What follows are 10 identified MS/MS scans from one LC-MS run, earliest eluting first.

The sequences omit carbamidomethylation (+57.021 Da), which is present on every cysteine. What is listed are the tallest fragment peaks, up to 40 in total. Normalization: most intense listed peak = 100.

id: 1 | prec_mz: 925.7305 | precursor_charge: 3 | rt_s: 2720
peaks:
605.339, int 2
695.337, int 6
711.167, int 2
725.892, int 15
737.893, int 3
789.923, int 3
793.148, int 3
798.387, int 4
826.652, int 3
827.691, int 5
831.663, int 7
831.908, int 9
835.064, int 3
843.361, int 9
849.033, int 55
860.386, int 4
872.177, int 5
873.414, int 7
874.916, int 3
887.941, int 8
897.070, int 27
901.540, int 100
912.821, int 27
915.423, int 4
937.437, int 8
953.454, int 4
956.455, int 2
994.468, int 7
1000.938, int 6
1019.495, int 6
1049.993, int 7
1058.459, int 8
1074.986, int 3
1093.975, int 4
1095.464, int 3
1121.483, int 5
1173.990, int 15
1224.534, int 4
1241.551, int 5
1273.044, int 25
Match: TEPTCADAAM[Oxidation]TEKNEDSNVSSTGSTR
Chance of being right: 0.90
Calculated mass: 2774.1607 Da
Protein: Ubiquitin carboxyl-terminal hydrolase (BN1205_095190, B9PJX3)
Fragment ions: {"695.34": "y7", "849.03": "y24³⁺", "1000.94": "y19²⁺", "1058.46": "y20²⁺", "1093.98": "y21²⁺", "1173.99": "y22²⁺", "1224.53": "y23²⁺", "1273.04": "y24²⁺"}

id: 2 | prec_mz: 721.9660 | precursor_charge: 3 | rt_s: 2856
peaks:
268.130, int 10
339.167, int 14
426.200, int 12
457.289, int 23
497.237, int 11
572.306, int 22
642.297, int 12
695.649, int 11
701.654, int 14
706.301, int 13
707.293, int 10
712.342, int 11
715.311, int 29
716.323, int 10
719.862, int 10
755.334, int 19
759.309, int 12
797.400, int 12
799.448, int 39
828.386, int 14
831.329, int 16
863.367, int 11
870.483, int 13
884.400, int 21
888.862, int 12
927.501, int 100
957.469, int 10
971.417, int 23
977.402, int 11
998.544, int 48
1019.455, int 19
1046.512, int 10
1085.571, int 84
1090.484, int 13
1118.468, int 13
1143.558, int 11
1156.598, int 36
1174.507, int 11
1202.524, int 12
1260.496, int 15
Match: CLNPQYQCESEEGEQHR
Chance of being right: 0.90
Calculated mass: 2162.8746 Da
Protein: ThiF family domain-containing protein (BN1205_021430, B6KDT5)
Fragment ions: {"755.33": "y6", "759.31": "b6-NH3", "831.33": "y13-H2O²⁺", "884.40": "y7", "888.86": "y14²⁺", "971.42": "y8", "1260.50": "y10"}

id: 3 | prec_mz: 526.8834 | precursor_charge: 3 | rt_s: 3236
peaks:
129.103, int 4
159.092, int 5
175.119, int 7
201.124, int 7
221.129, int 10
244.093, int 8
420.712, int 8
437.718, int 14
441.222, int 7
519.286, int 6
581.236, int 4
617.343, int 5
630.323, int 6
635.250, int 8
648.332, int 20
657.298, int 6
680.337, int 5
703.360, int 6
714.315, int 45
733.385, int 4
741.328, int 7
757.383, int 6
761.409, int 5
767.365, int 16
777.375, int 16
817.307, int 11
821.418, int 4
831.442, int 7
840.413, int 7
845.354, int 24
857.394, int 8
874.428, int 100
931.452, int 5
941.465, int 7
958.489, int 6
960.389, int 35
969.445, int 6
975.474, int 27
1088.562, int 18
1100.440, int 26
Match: VEWGM[Oxidation]DMGSEHER
Chance of being right: 0.98
Calculated mass: 1577.6239 Da
Protein: asparagine--tRNA ligase (BN1205_017780, B9Q605)
Fragment ions: {"159.09": "imm W", "175.12": "y1", "201.12": "a2", "441.22": "y3", "657.30": "y5", "714.32": "y6", "845.35": "y7", "960.39": "y8", "1100.44": "y10-CH4SO"}

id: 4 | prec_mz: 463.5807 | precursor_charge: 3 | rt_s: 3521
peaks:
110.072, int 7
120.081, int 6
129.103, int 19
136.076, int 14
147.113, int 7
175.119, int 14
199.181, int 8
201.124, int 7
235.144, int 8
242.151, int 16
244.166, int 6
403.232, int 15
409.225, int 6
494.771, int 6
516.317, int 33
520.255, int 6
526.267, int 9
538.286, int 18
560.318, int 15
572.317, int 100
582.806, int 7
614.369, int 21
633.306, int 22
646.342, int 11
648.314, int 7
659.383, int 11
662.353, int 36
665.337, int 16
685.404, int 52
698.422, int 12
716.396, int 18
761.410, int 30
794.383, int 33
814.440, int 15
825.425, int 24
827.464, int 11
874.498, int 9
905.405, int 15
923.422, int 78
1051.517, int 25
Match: EALSNLKEEVEK
Chance of being right: 0.90
Calculated mass: 1387.7195 Da
Protein: Hook protein (BN1205_082980, V4Z0C7)
Fragment ions: {"129.10": "y1-H2O", "147.11": "y1", "494.77": "y8²⁺", "538.29": "y9²⁺", "633.31": "y5", "761.41": "y6", "874.50": "y7"}

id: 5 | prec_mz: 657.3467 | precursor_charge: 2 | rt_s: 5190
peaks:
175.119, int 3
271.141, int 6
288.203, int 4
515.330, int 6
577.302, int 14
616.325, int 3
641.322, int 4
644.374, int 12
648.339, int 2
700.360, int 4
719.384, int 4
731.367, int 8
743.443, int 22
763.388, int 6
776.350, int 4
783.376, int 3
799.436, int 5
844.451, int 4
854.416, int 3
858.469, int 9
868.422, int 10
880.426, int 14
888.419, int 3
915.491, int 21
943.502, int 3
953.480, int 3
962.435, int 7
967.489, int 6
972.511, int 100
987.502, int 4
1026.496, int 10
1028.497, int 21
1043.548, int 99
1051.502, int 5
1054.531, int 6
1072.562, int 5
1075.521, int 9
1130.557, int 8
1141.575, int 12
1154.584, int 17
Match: AAQAGGDVENLLR
Chance of being right: 0.99
Calculated mass: 1312.6735 Da
Protein: E3 UFM1-protein ligase 1 homolog, related (BN1205_053080, V4ZCB3)
Fragment ions: {"175.12": "y1", "271.14": "b3", "288.20": "y2", "515.33": "y4", "577.30": "y11-H2O²⁺", "644.37": "y5", "648.34": "parent-H2O²⁺", "743.44": "y6", "858.47": "y7", "915.49": "y8", "972.51": "y9", "1026.50": "b11", "1043.55": "y10", "1154.58": "y11-NH3"}

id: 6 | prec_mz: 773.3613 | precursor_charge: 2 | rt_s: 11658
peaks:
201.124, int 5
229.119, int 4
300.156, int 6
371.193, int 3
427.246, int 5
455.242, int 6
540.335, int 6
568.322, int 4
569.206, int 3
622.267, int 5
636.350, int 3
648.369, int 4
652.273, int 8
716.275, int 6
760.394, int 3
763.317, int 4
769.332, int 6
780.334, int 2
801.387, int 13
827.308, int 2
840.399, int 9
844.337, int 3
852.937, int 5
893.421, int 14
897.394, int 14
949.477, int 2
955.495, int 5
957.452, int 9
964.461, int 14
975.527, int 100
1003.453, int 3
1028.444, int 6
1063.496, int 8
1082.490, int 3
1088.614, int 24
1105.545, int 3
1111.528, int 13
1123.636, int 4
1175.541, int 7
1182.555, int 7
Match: DIAAFALQFCDM[Oxidation]K
Chance of being right: 0.90
Calculated mass: 1544.7003 Da
Protein: phosphoglucomutase (alpha-D-glucose-1,6-bisphosphate-dependent) (BN1205_033350, A0A0F7USE7)
Fragment ions: {"201.12": "a2", "229.12": "b2", "300.16": "b3", "371.19": "b4", "569.21": "y4", "652.27": "y5-CH4SO", "716.28": "y5", "780.33": "y6-CH4SO", "827.31": "y6-NH3", "844.34": "y6", "893.42": "y7-CH4SO", "964.46": "y8-CH4SO", "1111.53": "y9-CH4SO", "1182.56": "y10-CH4SO"}
Looks chimeric with: LGFHLPLEVAYQR [z=2] - b4 455.24, b5 568.32, y5 636.35, y8 975.53, y9 1088.61

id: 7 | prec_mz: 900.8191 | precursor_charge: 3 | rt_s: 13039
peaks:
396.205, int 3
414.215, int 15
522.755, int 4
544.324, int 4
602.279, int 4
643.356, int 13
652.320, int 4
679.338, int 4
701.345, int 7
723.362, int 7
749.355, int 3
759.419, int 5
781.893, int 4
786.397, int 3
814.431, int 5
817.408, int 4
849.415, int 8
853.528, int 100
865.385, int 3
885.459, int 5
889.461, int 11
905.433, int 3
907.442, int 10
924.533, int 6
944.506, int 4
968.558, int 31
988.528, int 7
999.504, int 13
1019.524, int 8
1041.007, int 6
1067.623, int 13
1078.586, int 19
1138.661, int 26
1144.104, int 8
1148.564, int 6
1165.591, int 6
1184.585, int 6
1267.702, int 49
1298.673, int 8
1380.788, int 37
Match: YIHMGVLANPSHLEAVDPLVIGQAR
Chance of being right: 0.99
Calculated mass: 2699.4217 Da
Protein: 2-oxoglutarate dehydrogenase, mitochondrial (BN1205_103920, A0A125YTY5)
Fragment ions: {"396.21": "b3-H2O", "414.22": "b3", "544.32": "y5", "602.28": "b5", "652.32": "b12-NH3²⁺", "701.35": "b6", "759.42": "y14²⁺", "781.89": "b14²⁺", "814.43": "b7", "817.41": "b15²⁺", "853.53": "y8", "885.46": "b8", "968.56": "y9", "999.50": "b9", "1067.62": "y10", "1078.59": "y21²⁺", "1138.66": "y11", "1144.10": "y22²⁺", "1165.59": "b11-H2O", "1267.70": "y12", "1380.79": "y13"}

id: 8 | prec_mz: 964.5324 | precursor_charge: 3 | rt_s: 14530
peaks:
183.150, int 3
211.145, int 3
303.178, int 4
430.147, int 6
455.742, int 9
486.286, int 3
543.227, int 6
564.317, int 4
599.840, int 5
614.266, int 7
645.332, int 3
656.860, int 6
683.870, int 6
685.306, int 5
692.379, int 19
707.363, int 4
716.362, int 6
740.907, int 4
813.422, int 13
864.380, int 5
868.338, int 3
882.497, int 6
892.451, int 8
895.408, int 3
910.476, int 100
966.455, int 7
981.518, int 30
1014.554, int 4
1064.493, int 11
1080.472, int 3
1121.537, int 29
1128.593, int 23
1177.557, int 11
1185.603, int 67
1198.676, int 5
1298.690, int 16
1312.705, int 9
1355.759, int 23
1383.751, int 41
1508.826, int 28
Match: GGPGGPQRPPLIANAPLLGFAPPAGGIDAGR
Chance of being right: 0.99
Calculated mass: 2890.5566 Da
Protein: Putative collagen alpha-1(III) chain, related protein (BN1205_097300, A0A125YIJ7)
Fragment ions: {"183.15": "int PL-CO", "211.15": "int PL", "303.18": "y3", "455.74": "y10²⁺", "564.32": "b12²⁺", "599.84": "b13²⁺", "645.33": "y7", "656.86": "b14²⁺", "683.87": "b15-NH3²⁺", "692.38": "b15²⁺", "707.36": "b8", "716.36": "y8", "740.91": "b16²⁺", "813.42": "y9", "882.50": "b19²⁺", "910.48": "y10", "981.52": "y11", "1014.55": "b11", "1128.59": "y12", "1185.60": "y13", "1198.68": "b13", "1298.69": "y14", "1312.71": "b14", "1355.76": "a15", "1383.75": "b15", "1508.83": "y16"}

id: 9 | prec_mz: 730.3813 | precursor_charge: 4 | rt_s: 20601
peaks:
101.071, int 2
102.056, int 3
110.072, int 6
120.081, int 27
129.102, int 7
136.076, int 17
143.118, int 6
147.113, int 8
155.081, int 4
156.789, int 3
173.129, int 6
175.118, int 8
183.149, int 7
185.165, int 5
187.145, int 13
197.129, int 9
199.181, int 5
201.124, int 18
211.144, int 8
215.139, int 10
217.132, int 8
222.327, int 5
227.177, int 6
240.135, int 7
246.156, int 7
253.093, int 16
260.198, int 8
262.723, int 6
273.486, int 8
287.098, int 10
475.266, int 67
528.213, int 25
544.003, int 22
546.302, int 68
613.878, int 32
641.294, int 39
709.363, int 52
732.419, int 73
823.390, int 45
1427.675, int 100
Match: DHFQLFELLLSQHQLVFNYATQAR
Chance of being right: 0.90
Calculated mass: 2917.4875 Da
Protein: Eukaryotic translation initiation factor 3 subunit M (BN1205_006590, B9PQ71)
Fragment ions: {"101.07": "imm Q", "102.06": "imm E", "110.07": "imm H", "120.08": "imm F", "136.08": "imm Y", "173.13": "int LS-CO", "175.12": "y1", "199.18": "int LL-CO", "201.12": "int LS", "227.18": "int LL", "246.16": "y2", "253.09": "b2", "475.27": "y4", "528.21": "b4", "546.30": "y5", "641.29": "b5", "709.36": "y6", "823.39": "y7"}

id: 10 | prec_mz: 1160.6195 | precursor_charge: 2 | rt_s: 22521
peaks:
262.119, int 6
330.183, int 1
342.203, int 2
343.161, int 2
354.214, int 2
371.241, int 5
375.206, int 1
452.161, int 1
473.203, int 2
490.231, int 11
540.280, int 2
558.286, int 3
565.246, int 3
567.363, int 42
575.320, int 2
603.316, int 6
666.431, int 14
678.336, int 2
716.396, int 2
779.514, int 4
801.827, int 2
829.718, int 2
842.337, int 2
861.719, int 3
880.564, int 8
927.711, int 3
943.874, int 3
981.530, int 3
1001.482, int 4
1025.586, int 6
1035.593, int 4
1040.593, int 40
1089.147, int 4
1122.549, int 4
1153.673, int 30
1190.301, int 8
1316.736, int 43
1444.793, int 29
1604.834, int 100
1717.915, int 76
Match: FNIDILCQYICTLVPVPVR
Chance of being right: 0.99
Calculated mass: 2319.2119 Da
Protein: protein-synthesizing GTPase (BN1205_061320, B9PW44)
Fragment ions: {"262.12": "b2", "342.20": "int IDI", "343.16": "int NID", "354.21": "y3-NH3", "371.24": "y3", "375.21": "b3", "452.16": "int CQY", "473.20": "b4-NH3", "490.23": "b4", "565.25": "int LCQY", "567.36": "y5", "575.32": "a5", "603.32": "b5", "666.43": "y6", "716.40": "b6", "779.51": "y7", "880.56": "y8", "1040.59": "y9", "1153.67": "y10", "1316.74": "y11", "1444.79": "y12", "1604.83": "y13", "1717.92": "y14"}

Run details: The study covers Homo sapiens and Toxoplasma gondii RH. Sample conditions: strain: RH AP2XII-1 mAID / AP2XI-2 mAID; material: infected human foreskin fibroblast cells; genotype: AP2XII-1 and AP2XI-2 conditional double knockdown (auxin-inducible degron); treatment: indole-3-acetic acid (AP2 depletion); time: 48 h; medium: DMEM with 10% fetal bovine serum. The digesting enzyme was trypsin. Instrument: Q Exactive HF.